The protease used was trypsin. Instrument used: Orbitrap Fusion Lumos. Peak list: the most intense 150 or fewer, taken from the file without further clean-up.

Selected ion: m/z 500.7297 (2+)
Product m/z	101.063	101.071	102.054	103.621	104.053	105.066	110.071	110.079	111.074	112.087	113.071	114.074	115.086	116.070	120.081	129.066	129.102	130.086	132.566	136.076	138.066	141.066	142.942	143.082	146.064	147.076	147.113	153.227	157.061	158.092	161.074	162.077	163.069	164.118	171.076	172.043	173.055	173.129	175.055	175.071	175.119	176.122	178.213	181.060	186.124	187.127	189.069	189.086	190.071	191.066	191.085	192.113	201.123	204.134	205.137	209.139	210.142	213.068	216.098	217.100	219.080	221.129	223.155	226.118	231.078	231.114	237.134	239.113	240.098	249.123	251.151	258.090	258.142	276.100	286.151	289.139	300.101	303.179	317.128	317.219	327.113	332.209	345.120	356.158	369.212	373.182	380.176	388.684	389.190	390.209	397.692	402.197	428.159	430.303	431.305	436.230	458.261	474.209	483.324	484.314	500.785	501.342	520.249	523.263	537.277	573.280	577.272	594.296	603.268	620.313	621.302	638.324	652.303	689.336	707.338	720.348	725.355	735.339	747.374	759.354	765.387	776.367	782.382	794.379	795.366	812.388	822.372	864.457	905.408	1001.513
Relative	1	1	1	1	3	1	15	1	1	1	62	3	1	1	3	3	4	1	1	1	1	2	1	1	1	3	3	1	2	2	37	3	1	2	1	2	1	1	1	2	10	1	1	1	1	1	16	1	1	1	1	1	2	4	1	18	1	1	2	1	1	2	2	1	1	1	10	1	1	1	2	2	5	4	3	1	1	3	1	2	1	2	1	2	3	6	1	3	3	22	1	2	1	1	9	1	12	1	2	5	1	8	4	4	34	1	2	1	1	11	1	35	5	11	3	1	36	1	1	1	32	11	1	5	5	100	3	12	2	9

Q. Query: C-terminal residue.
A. R = arginine.

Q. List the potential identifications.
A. GMSSTFSQR 99%

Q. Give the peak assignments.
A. 812.388 [y7] | 161.074 [a2] | 725.355 [y6] | 638.324 [y5] | 537.277 [y4] | 390.209 [y3] | 189.069 [b2] | 620.313 [y5-H2O] | 175.119 [y1] | 373.182 [y3-NH3] | 795.366 [y7-NH3] | 794.379 [y7-H2O] | 520.249 [y4-NH3] | 276.100 [b3] | 104.053 [imm(M)] | 120.081 [imm(F)] | 162.077 [a2 isotope] | 147.076 [int(SS-CO)] | 286.151 [y2-NH3] | 303.179 [y2] | 175.071 [int(SS)] | 158.092 [y1-NH3] | 258.090 [b3-H2O] | 221.129 [int(TF-CO)] | 157.061 [int(SS-H2O)] | 216.098 [int(SQ)] | 191.085 [int(MS-CO)] | 190.071 [b2 isotope] | 345.120 [b4-H2O] | 171.076 [int(ST-H2O)] | 621.302 [y5-NH3] | 101.071 [imm(Q)] | 219.080 [int(MS)] | 397.692 [y7-H2O 2+] | 189.086 [int(ST)] | 249.123 [int(TF)] | 176.122 [y1 isotope] | 231.114 [int(TF-H2O)] | 112.087 [imm(R-NH3)]